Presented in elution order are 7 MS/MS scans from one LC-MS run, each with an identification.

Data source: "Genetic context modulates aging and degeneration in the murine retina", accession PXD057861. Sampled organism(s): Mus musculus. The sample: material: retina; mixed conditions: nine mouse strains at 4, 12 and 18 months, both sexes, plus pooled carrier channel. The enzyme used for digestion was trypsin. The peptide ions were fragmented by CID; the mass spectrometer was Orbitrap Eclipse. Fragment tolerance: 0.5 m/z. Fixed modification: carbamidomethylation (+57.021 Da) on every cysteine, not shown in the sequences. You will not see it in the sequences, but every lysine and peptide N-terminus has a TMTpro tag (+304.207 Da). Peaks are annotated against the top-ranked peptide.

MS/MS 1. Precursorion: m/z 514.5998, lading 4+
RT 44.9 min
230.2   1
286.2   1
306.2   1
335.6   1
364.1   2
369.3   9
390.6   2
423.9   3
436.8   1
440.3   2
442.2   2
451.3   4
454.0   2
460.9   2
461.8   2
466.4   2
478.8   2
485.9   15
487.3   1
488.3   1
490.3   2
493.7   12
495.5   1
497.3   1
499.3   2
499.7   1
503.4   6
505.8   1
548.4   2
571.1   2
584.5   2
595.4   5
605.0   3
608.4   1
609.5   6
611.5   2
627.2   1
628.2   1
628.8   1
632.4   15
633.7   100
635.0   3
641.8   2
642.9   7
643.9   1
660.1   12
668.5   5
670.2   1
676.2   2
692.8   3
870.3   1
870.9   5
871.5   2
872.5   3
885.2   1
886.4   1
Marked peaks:
451.3,y1 +K
660.1,y6++
369.3,b1++ +K
Rank 1: KPLKQPK - 0.90
Calculated monoisotopic mass: 2054.3722 Da

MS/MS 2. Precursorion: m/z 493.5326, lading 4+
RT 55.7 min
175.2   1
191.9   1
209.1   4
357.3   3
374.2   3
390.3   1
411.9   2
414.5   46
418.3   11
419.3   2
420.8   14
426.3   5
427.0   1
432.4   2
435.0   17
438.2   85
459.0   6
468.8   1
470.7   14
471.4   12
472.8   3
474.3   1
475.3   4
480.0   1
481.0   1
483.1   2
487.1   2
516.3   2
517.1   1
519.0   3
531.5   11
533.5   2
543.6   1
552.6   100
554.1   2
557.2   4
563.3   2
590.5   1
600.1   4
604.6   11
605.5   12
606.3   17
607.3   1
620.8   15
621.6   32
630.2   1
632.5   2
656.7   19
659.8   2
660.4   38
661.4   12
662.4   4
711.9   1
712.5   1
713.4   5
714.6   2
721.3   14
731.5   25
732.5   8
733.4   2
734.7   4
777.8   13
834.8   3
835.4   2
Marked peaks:
374.2,y3 +AQR
713.4,y6 +PEI
470.7,y8++ +AR
552.6,y9++ +Y
620.8,y10++ +H
414.5,y10+++
656.7,y11++ +A
438.2,y11+++
721.3,y12++ +E
777.8,y13++ +L
418.3,b1 +L
531.5,b2 +L
660.4,b3 +E
731.5,b4 +A
435.0,b5++ +H
419.3,b1 iso1
661.4,b3 iso1
714.6,y6 iso1
732.5,b4 iso1
Rank 1: LLEAHYARPEIAQR - 0.99
Calculated monoisotopic mass: 1970.1022 Da

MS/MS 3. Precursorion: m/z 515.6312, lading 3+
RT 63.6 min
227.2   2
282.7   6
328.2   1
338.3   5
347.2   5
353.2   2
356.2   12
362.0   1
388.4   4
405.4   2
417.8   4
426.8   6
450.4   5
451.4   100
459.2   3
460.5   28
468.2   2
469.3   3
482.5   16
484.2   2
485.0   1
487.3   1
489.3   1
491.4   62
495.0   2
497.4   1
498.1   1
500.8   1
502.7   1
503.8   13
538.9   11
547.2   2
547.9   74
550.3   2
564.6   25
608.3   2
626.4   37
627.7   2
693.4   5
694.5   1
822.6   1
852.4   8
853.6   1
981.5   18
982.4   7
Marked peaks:
451.4,y1 +K
564.6,y2 +L
282.7,y2++
693.4,y3 +E
347.2,y3++
460.5,y5++ +PE
626.4,b3 +YGT
852.4,b5 +PE
426.8,b5++
981.5,b6 +E
491.4,b6++
547.9,b7++ +L
417.8,b5-H2O++
482.5,b6-H2O++
538.9,b7-H2O++
694.5,y3 iso1
853.6,b5 iso1
982.4,b6 iso1
Rank 1: YGTPEELK - 0.99
Calculated monoisotopic mass: 1543.8743 Da

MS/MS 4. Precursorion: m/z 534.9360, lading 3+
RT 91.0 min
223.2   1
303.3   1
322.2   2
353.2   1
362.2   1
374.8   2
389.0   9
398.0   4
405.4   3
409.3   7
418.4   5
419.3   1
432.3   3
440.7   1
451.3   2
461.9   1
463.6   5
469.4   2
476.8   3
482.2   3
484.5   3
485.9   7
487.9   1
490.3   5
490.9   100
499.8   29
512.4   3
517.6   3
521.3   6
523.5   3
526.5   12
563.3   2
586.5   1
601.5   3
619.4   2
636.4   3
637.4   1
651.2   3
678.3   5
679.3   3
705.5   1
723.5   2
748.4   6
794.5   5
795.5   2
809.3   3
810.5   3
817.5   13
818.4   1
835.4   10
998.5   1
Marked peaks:
432.3,y3 +EQR
678.3,y5 +DM
809.3,y6 +M
405.4,y6++
484.5,y8++ +SA
523.5,b2 +FA
636.4,b3 +L
794.5,b5 +SA
398.0,b5++
389.0,b5-H2O++
637.4,b3 iso1
795.5,b5 iso1
Rank 1: FALSAMDMEQR - 0.90
Calculated monoisotopic mass: 1601.7866 Da

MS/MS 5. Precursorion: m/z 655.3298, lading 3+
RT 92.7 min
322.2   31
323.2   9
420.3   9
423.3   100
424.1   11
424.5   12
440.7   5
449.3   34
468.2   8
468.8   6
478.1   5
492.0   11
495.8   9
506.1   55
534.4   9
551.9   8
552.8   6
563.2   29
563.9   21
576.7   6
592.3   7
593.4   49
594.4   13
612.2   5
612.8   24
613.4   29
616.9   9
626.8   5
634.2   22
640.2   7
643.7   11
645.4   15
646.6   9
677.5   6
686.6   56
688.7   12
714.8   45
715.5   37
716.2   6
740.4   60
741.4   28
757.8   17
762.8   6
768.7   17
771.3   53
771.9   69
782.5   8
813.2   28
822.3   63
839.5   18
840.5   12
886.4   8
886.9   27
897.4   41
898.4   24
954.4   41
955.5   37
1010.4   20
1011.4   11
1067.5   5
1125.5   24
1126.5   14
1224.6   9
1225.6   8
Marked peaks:
322.2,y2 +FR
423.3,y3 +T
593.4,y5 +GL
740.4,y6 +M[+15.9949]
839.5,y7 +V
420.3,y7++
954.4,y8 +D
478.1,y8++
1067.5,y9 +I
534.4,y9++
468.2,b1 +Y
782.5,b4 +GQE
897.4,b5 +D
1010.4,b6 +I
1125.5,b7 +D
563.2,b7++
1224.6,b8 +V
612.8,b8++
686.6,b9++ +M[+15.9949]
714.8,b10++ +G
771.3,b11++ +L
822.3,b12++ +T
468.8,y8-H2O++
677.5,b9-H2O++
424.1,y3 iso1
594.4,y5 iso1
741.4,y6 iso1
840.5,y7 iso1
898.4,b5 iso1
1011.4,b6 iso1
1126.5,b7 iso1
1225.6,b8 iso1
Rank 1: YGQEDIDVM[+15.9949]GLTFR - 0.99
Calculated monoisotopic mass: 1962.9682 Da

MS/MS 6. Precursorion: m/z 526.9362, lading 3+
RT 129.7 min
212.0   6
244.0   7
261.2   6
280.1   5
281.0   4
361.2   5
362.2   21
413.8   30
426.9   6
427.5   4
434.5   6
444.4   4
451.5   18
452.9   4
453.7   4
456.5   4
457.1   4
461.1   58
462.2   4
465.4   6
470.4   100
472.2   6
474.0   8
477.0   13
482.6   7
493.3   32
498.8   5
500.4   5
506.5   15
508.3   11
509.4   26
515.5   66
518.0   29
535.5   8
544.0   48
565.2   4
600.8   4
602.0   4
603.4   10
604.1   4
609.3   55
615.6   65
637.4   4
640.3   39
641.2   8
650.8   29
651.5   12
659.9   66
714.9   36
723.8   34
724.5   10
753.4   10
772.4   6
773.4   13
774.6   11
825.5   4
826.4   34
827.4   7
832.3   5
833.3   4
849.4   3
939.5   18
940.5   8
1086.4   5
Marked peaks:
261.2,y2 +QN
362.2,y3 +T
493.3,y4 +M
640.3,y5 +F
753.4,y6 +L
615.6,b2 +FY
826.4,b4 +PN
939.5,b5 +L
470.4,b5++
544.0,b6++ +F
609.3,b7++ +M
659.9,b8++ +T
723.8,b9++ +Q
650.8,b8-H2O++
714.9,b9-H2O++
641.2,y5 iso1
827.4,b4 iso1
940.5,b5 iso1
Rank 1: FYPNLFMTQN - 0.99
Calculated monoisotopic mass: 1577.7873 Da

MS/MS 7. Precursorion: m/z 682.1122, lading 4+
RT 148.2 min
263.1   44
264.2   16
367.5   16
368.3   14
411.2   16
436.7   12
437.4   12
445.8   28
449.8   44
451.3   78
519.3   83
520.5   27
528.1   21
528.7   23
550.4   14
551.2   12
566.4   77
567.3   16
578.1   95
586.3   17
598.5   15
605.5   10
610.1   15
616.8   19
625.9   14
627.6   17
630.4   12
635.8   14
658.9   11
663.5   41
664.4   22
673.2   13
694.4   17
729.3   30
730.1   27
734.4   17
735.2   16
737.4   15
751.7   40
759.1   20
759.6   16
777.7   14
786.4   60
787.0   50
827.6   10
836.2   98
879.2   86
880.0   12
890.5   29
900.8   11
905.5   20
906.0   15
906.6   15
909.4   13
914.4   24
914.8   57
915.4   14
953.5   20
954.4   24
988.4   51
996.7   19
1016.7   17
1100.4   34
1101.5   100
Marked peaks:
451.3,y1 +K
566.4,y2 +D
694.4,y3 +Q
751.7,y4 +G
449.8,y5++ +F
627.6,y9++
836.2,y13++
953.5,y15++ +SF
996.7,y16++ +S
550.4,b2 +MN
879.2,b14++
914.8,b15++ +A
988.4,b16++ +F
1016.7,b17++ +G
890.5,b6-H2O
578.1,y8++ or b8++
663.5,b3 or b10++
777.7,b12-H2O++ or y12-H2O++
786.4,y12++ or b12++
567.3,y2 iso1
Rank 1: MNLASSFVNGFVNAAFGQDK - 0.99
Calculated monoisotopic mass: 2724.4191 Da